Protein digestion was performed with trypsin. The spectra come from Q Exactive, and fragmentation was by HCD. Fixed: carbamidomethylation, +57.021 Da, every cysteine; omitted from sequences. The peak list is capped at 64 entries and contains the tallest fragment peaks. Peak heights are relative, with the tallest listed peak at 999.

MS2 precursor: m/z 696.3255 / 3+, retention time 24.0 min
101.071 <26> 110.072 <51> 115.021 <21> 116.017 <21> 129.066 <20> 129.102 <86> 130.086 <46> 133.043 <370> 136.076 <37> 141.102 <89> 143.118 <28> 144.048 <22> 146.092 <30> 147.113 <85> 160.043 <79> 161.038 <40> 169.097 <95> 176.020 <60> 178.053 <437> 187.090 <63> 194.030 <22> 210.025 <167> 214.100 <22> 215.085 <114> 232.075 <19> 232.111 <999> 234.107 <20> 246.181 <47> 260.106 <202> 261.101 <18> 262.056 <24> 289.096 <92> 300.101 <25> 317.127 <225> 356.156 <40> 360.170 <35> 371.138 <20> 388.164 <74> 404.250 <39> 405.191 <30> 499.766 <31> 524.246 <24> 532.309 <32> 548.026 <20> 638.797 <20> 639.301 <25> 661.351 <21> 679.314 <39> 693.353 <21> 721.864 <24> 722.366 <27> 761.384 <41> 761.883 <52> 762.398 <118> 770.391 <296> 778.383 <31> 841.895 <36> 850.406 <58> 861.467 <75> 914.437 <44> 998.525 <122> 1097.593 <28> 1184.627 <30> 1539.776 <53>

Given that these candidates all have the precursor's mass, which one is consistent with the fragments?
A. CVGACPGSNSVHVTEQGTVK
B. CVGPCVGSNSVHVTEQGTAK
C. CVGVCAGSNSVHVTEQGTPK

CVGACPGSNSVHVTEQGTVK (A). Series b and y, matched ions: 20 for A, 4 for B and 4 for C.

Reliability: high
Interpreted peaks: 101.071 is immonium Q, 110.072 is immonium H, 129.066 is internal-GA, 129.102 is y1-H2O, 130.086 is y1-NH3, 133.043 is a1, 147.113 is y1, 232.075 is internal-AC, 232.111 is a2, 246.181 is y2, 260.106 is b2, 289.096 is internal-GAC, 317.127 is b3, 356.156 is internal-PGSN, 360.170 is a4, 388.164 is b4, 404.250 is y4, 499.766 is y9 2+, 532.309 is y5, 661.351 is y6, 693.353 is y13 2+, 721.864 is y14 2+, 722.366 is y14 2+ isotope, 761.384 is y15-H2O 2+, 761.883 is y15-NH3 2+, 762.398 is y7, 770.391 is y15 2+, 841.895 is y16-NH3 2+, 850.406 is y16 2+, 861.467 is y8, 914.437 is y18 2+, 998.525 is y9, 1097.593 is y10, 1184.627 is y11, 1539.776 is y15